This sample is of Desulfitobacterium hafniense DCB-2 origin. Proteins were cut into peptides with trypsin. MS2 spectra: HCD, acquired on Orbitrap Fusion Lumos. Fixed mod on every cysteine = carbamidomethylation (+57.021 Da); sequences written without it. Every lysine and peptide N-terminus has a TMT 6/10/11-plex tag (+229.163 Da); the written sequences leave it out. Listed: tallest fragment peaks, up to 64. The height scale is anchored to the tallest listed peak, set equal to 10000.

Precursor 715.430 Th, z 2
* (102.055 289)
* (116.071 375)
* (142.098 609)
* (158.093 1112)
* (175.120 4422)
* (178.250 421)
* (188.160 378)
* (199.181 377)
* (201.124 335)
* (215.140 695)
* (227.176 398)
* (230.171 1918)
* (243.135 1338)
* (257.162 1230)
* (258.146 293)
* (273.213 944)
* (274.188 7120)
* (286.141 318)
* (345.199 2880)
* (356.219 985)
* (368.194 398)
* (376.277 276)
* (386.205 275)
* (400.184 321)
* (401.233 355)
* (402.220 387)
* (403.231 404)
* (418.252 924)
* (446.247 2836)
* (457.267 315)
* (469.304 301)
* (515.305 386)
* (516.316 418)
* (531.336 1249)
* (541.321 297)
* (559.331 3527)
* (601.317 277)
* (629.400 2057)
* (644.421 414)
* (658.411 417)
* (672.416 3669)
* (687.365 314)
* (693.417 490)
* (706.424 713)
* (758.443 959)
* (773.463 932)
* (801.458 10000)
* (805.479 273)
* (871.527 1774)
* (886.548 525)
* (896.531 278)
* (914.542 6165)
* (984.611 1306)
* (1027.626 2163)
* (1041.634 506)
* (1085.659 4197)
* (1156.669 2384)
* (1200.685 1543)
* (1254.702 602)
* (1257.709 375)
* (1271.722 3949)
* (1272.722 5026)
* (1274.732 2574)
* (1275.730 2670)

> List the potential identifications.
DTILELLEVR
Confidence in the match: near certain
Also possible: n/a

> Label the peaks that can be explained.
immonium E (102.055), y(1)-NH3+ (158.093), y(1)+ (175.120), internal IL-CO (199.181), internal TI (215.140), internal IL (227.176), tag ion (230.171), internal LE (243.135), y(2)-NH3+ (257.162), y(2)+ (274.188), b(1)+ (345.199), internal ILE (356.219), y(3)-NH3+ (386.205), y(3)+ (403.231), a(2)+ (418.252), b(2)+ (446.247), internal TILE (457.267), internal ILEL (469.304), y(4)+ (516.316), a(3)+ (531.336), b(3)-H2O+ (541.321), b(3)+ (559.331), y(5)+ (629.400), a(4)+ (644.421), b(4)+ (672.416), p-H2O++ (706.424), y(6)+ (758.443), a(5)+ (773.463), b(5)+ (801.458), y(7)+ (871.527), a(6)+ (886.548), b(6)-H2O+ (896.531), b(6)+ (914.542), y(8)+ (984.611), b(7)+ (1027.626), y(9)+ (1085.659), b(8)+ (1156.669)

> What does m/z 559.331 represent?
The peak at m/z 559.331 comes from b(3)+, that is, the first 3 residues (DTI), charge 1+.